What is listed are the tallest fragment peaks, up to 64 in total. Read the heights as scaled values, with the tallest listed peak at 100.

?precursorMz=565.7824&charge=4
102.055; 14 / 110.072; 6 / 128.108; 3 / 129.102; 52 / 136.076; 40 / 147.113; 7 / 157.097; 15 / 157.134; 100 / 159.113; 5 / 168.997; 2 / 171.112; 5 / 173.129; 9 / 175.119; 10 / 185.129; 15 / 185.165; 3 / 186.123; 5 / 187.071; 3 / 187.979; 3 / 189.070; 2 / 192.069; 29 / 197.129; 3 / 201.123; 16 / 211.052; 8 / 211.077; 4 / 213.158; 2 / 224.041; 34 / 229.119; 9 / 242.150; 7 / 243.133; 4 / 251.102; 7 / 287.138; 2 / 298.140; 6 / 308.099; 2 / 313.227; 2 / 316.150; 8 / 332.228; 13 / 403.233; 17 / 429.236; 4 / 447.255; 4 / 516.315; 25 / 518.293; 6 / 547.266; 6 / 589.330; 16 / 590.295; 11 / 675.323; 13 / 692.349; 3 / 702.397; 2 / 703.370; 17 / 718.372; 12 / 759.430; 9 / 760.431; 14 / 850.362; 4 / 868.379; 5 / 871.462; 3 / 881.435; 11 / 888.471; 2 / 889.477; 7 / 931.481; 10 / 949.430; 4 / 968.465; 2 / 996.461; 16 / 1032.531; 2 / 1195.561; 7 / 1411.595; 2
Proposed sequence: AIGVEATHEGSVLDYEAADGKK
Posterior probability: 90%
Not ruled out: none found
Monoisotopic mass: 2259.1019 Da; Precursor mass error: -0.6 ppm; Matched intensity: 46%; Cleavages seen: 10 of 21; Organism: Bacillus subtilis; Precursor neutral mass: 2259.100 Da; Residues whose order the peaks leave open: A1-I2, V4-L13, G20-K21
Matched peaks:
imm(E) 102.06
imm(H) 110.07
y1-H2O 129.10
imm(Y) 136.08
y1 147.11
a2 157.13
b2 185.13
b3 242.15
y3 332.23
y4 447.26
y5 518.29
y6 589.33
y7 718.37
y8 881.44
y9 996.46

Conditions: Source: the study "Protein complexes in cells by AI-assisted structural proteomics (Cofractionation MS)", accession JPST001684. Sample source (organism): Bacillus subtilis subsp. subtilis str. 168. Digest: trypsin. Instrument: Q Exactive.